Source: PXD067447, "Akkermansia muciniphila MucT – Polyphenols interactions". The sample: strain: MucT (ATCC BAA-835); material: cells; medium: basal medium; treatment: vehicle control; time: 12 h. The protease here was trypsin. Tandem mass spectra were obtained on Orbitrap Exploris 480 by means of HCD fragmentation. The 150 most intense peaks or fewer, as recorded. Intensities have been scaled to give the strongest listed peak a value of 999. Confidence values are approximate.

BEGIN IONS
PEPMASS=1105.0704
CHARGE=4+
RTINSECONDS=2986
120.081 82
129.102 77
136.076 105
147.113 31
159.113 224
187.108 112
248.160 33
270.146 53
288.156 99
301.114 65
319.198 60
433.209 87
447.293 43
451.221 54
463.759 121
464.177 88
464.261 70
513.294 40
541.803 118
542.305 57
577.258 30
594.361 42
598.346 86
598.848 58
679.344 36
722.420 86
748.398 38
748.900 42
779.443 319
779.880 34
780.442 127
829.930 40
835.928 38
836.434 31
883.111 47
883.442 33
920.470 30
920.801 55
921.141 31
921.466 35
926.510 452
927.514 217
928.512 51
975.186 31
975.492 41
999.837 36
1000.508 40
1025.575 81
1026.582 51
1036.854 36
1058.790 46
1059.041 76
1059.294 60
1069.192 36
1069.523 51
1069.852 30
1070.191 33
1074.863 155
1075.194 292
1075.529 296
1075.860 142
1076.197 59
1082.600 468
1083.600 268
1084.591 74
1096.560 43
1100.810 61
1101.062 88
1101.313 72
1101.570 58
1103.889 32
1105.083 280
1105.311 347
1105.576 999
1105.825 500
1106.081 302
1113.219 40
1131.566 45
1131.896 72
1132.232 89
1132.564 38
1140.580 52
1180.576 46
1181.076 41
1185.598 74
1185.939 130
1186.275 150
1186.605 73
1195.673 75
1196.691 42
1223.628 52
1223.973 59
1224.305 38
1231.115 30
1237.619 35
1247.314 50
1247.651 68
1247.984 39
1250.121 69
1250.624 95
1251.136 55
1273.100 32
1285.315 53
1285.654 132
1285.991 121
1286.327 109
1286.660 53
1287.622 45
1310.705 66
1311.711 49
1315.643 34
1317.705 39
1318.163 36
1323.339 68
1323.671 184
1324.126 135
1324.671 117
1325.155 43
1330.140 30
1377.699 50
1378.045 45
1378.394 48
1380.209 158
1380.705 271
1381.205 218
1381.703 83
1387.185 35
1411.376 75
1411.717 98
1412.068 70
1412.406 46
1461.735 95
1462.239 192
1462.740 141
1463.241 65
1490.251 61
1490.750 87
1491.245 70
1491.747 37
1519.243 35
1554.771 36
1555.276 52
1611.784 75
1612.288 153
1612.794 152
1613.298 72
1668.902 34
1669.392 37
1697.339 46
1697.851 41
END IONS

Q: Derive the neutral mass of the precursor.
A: The neutral mass is 4416.252 Da, from (m/z − 1.00728) × 4.

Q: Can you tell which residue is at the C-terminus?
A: Lysine, symbol K.

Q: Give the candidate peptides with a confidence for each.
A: SVTYIDAIHDAQKDLLTEDRDVFLYGQDIGVFGGAFKATK (very strong)

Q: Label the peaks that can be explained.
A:
immonium F	120.081
y1-H2O	129.102
immonium Y	136.076
y1	147.113
a2	159.113
b2	187.108
y2	248.160
b3-H2O	270.146
b3	288.156
internal-GQD	301.114
y3	319.198
b4-H2O	433.209
y4	447.293
b4	451.221
y9 2+	463.759
internal-YGQD	464.177
y9 2+ isotope	464.261
y10 2+	513.294
y11 2+	541.803
y11 2+ isotope	542.305
y5	594.361
y12 2+	598.346
y12 2+ isotope	598.848
y7	722.420
y15 2+	748.398
y15 2+ isotope	748.900
y8	779.443
y8 isotope	780.442
y16 2+	829.930
b15 2+	835.928
b15 2+ isotope	836.434
b24 3+	920.470
b24 3+ isotope	920.801
b24 3+ 2nd isotope	921.141
y9	926.510
y9 isotope	927.514
y9 2nd isotope	928.512
b9	1000.508
y10	1025.575
y10 isotope	1026.582
b28 3+	1074.863
b28 3+ isotope	1075.194
b28 3+ 2nd isotope	1075.529
b28 3+ 3rd isotope	1075.860
y11	1082.600
y11 isotope	1083.600
precursor-NH3 4+	1100.810
precursor-NH3 4+ isotope	1101.062
precursor-NH3 4+ 2nd isotope	1101.313
precursor-NH3 4+ 3rd isotope	1101.570
b30 3+	1131.566
b30 3+ isotope	1131.896
b30 3+ 2nd isotope	1132.232
b30 3+ 3rd isotope	1132.564
y32 3+	1185.598
y32 3+ isotope	1185.939
y32 3+ 2nd isotope	1186.275
y32 3+ 3rd isotope	1186.605
y12	1195.673
b22 2+	1250.121
b22 2+ isotope	1250.624
b22 2+ 2nd isotope	1251.136
y35 3+	1285.315
y35 3+ isotope	1285.654
y35 3+ 2nd isotope	1285.991
y35 3+ 3rd isotope	1286.327
y13	1310.705
y13 isotope	1311.711
b23 2+	1323.671
b24 2+	1380.209
b24 2+ isotope	1380.705
b24 2+ 2nd isotope	1381.205
b24 2+ 3rd isotope	1381.703
b25 2+	1461.735
b25 2+ isotope	1462.239
b25 2+ 2nd isotope	1462.740
b25 2+ 3rd isotope	1463.241
b26 2+	1490.251
b26 2+ isotope	1490.750
b26 2+ 2nd isotope	1491.245
b26 2+ 3rd isotope	1491.747
b28 2+	1611.784
b28 2+ isotope	1612.288
b28 2+ 2nd isotope	1612.794
b28 2+ 3rd isotope	1613.298

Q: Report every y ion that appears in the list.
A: y1, y2, y3, y4, y5, y7, y8, y9, y10, y11, y12, y13, y15, y16, y32 and y35.

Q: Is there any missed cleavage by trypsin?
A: 3; cleavage was missed after K13, R20 and K37.

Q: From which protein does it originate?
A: Transketolase central region (Amuc_0886, B2UQI4), residues 2 to 41.